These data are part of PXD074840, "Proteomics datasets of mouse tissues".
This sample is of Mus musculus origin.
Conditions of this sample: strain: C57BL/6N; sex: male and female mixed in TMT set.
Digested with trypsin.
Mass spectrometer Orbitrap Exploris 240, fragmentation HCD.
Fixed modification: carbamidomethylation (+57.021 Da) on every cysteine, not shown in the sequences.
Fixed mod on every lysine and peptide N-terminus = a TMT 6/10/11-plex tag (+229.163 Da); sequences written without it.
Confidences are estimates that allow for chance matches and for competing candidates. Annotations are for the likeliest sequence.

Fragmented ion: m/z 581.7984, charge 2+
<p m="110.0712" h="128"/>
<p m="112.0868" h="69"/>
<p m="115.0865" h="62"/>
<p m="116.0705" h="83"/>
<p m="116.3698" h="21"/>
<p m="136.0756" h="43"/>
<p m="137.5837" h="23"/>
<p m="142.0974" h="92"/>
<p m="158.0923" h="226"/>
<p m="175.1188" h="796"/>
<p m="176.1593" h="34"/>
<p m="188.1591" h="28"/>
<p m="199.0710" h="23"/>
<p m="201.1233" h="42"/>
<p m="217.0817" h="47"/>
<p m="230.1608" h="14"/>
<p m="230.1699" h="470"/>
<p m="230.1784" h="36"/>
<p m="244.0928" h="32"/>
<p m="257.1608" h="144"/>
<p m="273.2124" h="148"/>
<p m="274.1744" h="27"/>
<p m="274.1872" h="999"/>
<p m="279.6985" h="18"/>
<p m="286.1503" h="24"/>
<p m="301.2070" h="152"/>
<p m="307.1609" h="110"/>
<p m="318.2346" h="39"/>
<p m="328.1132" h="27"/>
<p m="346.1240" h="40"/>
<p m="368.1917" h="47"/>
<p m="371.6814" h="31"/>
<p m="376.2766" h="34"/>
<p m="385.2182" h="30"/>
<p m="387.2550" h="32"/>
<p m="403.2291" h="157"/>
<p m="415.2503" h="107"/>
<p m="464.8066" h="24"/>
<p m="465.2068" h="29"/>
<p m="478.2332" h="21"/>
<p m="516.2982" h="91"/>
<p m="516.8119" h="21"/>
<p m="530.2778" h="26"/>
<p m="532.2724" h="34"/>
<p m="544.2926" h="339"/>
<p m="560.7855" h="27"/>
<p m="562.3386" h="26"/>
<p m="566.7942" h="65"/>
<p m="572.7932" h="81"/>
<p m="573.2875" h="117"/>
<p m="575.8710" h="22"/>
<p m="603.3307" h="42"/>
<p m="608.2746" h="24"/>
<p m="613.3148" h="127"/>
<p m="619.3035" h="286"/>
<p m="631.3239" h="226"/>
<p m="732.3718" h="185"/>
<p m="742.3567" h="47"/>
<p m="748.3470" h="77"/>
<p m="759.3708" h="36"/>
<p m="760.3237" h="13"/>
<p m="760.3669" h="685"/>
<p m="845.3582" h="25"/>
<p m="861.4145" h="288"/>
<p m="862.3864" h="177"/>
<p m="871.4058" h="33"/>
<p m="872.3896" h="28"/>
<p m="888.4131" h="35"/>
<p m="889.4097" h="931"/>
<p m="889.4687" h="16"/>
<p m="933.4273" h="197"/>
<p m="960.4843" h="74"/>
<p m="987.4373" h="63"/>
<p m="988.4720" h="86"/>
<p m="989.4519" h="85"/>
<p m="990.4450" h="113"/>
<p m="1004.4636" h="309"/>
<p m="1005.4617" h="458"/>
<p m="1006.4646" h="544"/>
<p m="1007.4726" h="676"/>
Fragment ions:
mz,ion
175.12,y1 +R
274.19,y2 +V
403.23,y3 +E
532.27,y4 +E
619.30,y5 +S
748.35,y6 +E
862.39,y7 +N
301.21,b1 +A
415.25,b2 +N
544.29,b3 +E
631.32,b4 +S
760.37,b5 +E
889.41,b6 +E
988.47,b7 +V
158.09,y1-NH3
257.16,y2-NH3
385.22,y3-H2O
845.36,y7-NH3
613.31,b4-H2O
742.36,b5-H2O
871.41,b6-H2O
872.39,b6-NH3
273.21,a1
387.26,a2
516.30,a3
603.33,a4
732.37,a5
861.41,a6
960.48,a7
572.79,prec-H2O^2+
573.29,prec-NH3^2+
199.07,internal ES-H2O
217.08,internal ES
244.09,internal NE
328.11,internal ESE-H2O
346.12,internal ESE
112.09,immonium R-NH3
230.17,tag ion
Ranking:
* ANESEEVR, almost certain, 99%
Mods: only the fixed ones
Molecular formula: C44[13C]4H80N13[15N]O19
Calculated mass: 1161.5829 Da
Explained intensity: 67%
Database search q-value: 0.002
Neutral mass: 1161.582 Da